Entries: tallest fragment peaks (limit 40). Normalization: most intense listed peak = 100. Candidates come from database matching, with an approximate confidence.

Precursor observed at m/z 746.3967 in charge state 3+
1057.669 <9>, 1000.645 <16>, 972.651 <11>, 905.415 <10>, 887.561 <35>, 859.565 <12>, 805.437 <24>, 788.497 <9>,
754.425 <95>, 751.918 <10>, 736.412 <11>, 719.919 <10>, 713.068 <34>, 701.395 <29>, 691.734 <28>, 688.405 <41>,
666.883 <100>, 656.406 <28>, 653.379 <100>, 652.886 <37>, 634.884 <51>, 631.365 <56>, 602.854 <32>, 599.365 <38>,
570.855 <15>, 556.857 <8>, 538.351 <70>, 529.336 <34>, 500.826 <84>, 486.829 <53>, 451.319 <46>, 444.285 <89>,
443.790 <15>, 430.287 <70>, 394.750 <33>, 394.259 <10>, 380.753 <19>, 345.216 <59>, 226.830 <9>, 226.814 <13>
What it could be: {"[TMTpro]-LRDVVIGM[Oxidation]GAC[Trioxidation]TDSK[TMTpro]": "probable"}
Molecular formula: C80[13C]14H163N21[15N]4O32S2
Calculated monoisotopic mass: 2236.1688 Da
Error: -0.3 ppm
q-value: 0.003
Neutral mass: 2236.168 Da
Residues the ladder does not order: L1-D3
Interpreted peaks:
1057.669 <9> "b7", 1000.645 <16> "b6", 972.651 <11> "a6", 905.415 <10> "y5", 887.561 <35> "b5", 859.565 <12> "a5", 805.437 <24> "unknown", 788.497 <9> "b4",
754.425 <95> "y4", 751.918 <10> "unknown", 736.412 <11> "y4-H2O", 719.919 <10> "unknown", 713.068 <34> "unknown", 701.395 <29> "unknown", 691.734 <28> "unknown", 688.405 <41> "unknown",
666.883 <100> "b10++", 656.406 <28> "unknown", 653.379 <100> "y3", 652.886 <37> "unknown", 634.884 <51> "unknown", 631.365 <56> "b9++", 602.854 <32> "b8++", 599.365 <38> "unknown",
570.855 <15> "unknown", 556.857 <8> "unknown", 538.351 <70> "y2", 529.336 <34> "b7++", 500.826 <84> "b6++", 486.829 <53> "unknown", 451.319 <46> "y1", 444.285 <89> "b5++",
443.790 <15> "unknown", 430.287 <70> "unknown", 394.750 <33> "b4++", 394.259 <10> "unknown", 380.753 <19> "unknown", 345.216 <59> "b3++", 226.830 <9> "unknown", 226.814 <13> "unknown"

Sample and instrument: Protease used: trypsin. The spectra were recorded on Orbitrap Fusion Lumos.